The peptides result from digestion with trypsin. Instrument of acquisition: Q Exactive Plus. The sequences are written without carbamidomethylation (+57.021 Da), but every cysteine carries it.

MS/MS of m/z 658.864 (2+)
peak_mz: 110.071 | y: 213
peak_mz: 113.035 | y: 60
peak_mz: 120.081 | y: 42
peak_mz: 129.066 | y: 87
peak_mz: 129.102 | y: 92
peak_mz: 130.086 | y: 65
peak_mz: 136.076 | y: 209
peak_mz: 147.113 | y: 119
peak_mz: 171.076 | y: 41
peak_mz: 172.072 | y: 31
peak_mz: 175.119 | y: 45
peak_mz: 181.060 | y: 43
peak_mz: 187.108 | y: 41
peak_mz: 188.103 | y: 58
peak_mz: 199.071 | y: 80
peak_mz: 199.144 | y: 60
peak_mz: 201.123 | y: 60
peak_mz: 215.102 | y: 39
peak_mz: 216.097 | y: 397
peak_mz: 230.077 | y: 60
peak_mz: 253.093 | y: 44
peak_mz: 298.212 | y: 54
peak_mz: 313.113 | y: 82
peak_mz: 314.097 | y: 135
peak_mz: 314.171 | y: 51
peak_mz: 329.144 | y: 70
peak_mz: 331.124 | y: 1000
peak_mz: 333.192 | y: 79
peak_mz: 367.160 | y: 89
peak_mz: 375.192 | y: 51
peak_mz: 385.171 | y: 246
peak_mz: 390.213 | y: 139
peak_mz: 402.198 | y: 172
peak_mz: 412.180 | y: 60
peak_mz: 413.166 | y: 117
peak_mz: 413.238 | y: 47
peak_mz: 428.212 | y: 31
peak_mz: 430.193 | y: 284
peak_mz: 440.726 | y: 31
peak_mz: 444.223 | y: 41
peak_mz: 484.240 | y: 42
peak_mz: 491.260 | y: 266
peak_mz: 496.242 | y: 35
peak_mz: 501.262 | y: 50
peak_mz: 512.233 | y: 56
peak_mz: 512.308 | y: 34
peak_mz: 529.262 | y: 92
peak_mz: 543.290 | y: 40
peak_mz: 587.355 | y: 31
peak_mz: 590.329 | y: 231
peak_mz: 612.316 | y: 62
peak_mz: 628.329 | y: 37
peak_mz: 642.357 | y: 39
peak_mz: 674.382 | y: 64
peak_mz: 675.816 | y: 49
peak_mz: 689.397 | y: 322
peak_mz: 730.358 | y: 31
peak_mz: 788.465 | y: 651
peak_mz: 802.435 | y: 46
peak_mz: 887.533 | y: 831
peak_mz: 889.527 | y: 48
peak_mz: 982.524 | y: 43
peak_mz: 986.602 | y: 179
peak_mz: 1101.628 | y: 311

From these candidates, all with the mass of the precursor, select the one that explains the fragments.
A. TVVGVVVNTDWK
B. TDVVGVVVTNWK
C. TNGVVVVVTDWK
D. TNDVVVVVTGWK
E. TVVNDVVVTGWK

Option D.

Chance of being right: 99%
Peaks accounted for: y1+ at 147.113 | y2+ at 333.192 | y3+ at 390.213 | y4+ at 491.260 | y5+ at 590.329 | y6+ at 689.397 | y7+ at 788.465 | y8+ at 887.533 | y9+ at 986.602 | y10+ at 1101.628 | b2+ at 216.097 | b3+ at 331.124 | b4+ at 430.193 | b5+ at 529.262 | b6+ at 628.329 | y1-H2O+ at 129.102 | y1-NH3+ at 130.086 | b2-NH3+ at 199.071 | b3-H2O+ at 313.113 | b3-NH3+ at 314.097 | b4-H2O+ at 412.180 | b4-NH3+ at 413.166 | b5-NH3+ at 512.233 | a2+ at 188.103 | a4+ at 402.198 | a5+ at 501.262 | internal-DV-CO at 187.108 | internal-VV at 199.144 | internal-VT at 201.123 | internal-DV at 215.102 | internal-ND at 230.077 | internal-VVV at 298.212 | internal-DVV at 314.171 | internal-NDV at 329.144 | internal-DVVV at 413.238 | internal-NDVV at 428.212 | internal-VTGW at 444.223